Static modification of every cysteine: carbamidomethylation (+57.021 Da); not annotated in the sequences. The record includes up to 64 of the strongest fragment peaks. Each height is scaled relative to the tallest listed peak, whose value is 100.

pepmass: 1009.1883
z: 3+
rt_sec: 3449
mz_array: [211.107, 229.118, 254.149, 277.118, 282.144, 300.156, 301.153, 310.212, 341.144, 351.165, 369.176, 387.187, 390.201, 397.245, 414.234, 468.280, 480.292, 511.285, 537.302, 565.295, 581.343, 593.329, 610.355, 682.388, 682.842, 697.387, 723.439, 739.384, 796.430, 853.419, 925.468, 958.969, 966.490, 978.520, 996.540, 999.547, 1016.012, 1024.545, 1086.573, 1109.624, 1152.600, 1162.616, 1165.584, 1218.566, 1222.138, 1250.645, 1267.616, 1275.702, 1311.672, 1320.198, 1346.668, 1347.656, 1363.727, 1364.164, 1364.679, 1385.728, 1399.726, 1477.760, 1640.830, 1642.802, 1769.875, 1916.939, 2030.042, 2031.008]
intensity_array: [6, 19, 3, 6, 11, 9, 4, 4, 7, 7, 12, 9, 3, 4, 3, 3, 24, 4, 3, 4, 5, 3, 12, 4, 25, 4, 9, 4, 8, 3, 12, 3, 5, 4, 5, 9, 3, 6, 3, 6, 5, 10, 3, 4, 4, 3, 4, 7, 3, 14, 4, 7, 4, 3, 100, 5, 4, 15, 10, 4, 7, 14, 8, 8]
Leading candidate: EVASPVLSNVIFEYLPDQVENTTPHVK, probability 99%
Modifications: none
Calculated monoisotopic mass: 3024.5444 Da
Error: -0.4 ppm
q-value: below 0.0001
Order taken from the database: E1-V2, P5-V6, S8-V10, P24-K27
Peaks accounted for: 480.292 y4+ | 581.343 y5+ | 682.388 y6+ | 796.430 y7+ | 925.468 y8+ | 1024.545 y9+ | 1152.600 y10+ | 1267.616 y11+ | 1364.679 y12+ | 682.842 y12++ | 1477.760 y13+ | 739.384 y13++ | 1640.830 y14+ | 1769.875 y15+ | 1916.939 y16+ | 958.969 y16++ | 2030.042 y17+ | 1165.584 y20++ | 1222.138 y21++ | 1320.198 y23++ | 229.118 b2+ | 300.156 b3+ | 387.187 b4+ | 996.540 b10+ | 1109.624 b11+ | 1385.728 b13+ | 390.201 y7-NH3++ | 1346.668 y12-H2O+ | 1347.656 y12-NH3+ | 1311.672 y23-NH3++ | 211.107 b2-H2O+ | 282.144 b3-H2O+ | 369.176 b4-H2O+ | 565.295 b6-H2O+ | 978.520 b10-H2O+ | 277.118 int(FE) | 301.153 int(SNV) | 310.212 int(PVL) | 341.144 int(PDQ) | 397.245 int(SPVL) | 414.234 int(VLSN) | 511.285 int(PVLSN) | 610.355 int(PVLSNV)

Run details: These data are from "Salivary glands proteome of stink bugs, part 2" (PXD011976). The sample originates from Nezara viridula. Salivary glands from four mature females dissected, crushed and sonicated in extraction buffer; reduced, alkylated, cleaned up with a 2D Clean-Up Kit, digested in solution with trypsin; LC-MS/MS on Q Exactive Plus, positive ion mode. Sample conditions: material: salivary glands; sex and stage: mature female; extract: soluble protein extract, trypsin digest. The proteins were cleaved with trypsin. Data were collected on Q Exactive Plus.